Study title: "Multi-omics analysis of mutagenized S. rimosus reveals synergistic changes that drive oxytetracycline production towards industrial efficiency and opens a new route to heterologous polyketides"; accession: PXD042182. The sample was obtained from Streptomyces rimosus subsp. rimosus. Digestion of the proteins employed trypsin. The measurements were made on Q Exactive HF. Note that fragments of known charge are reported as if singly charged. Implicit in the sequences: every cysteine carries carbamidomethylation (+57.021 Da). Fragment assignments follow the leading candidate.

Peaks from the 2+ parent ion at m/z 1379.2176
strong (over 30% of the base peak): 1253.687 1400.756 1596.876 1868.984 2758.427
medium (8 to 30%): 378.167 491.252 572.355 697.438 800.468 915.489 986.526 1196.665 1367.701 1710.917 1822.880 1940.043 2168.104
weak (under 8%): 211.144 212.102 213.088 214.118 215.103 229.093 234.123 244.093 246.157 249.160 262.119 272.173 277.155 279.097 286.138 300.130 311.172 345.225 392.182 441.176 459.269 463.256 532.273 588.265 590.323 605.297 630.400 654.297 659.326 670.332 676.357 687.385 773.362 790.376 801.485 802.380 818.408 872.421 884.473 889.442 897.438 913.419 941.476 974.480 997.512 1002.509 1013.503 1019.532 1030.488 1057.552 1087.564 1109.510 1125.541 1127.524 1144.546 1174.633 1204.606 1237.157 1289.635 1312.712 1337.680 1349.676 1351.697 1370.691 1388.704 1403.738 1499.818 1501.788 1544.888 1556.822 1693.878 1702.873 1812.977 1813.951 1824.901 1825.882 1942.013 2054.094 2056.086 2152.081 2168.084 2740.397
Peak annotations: int. PI = 211.144, int. NP = 212.102, int. VN = 214.118, b(2) = 215.103, int. NN = 229.093, y(2) = 246.157, int. YL-CO = 249.160, int. YL = 277.155, int. DY = 279.097, int. NNA = 300.130, int. NPV = 311.172, y(3) = 345.225, b(3) = 378.167, int. DYL = 392.182, y(4) = 459.269, a(4) = 463.256, b(4) = 491.252, y(5) = 572.355, b(5) = 590.323, y(6) = 687.385, y(7) = 800.468, b(7) = 818.408, b(8)-NH3 = 872.421, b(8) = 889.442, y(8) = 915.489, y(9) = 986.526, b(10)-NH3 = 1030.488, b(11)-NH3 = 1144.546, y(11) = 1196.665, y(12) = 1253.687, prec-NH3++ = 1370.691, y(13) = 1400.756, y(14) = 1499.818, y(15) = 1596.876, y(16)-NH3 = 1693.878, y(16) = 1710.917, y(18) = 1868.984, y(19) = 1940.043, y(20) = 2054.094, b(21)-H2O = 2168.084, y(21) = 2168.104
First choice: VDYLVNNAGTNPVFGPIADLDLNVAR 99%
Mods: none; Elemental formula: C123H193N33O39; Precursor error: +2.6 ppm; Bonds covered: 21 of 25; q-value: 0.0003; Measured neutral mass: 2756.421 Da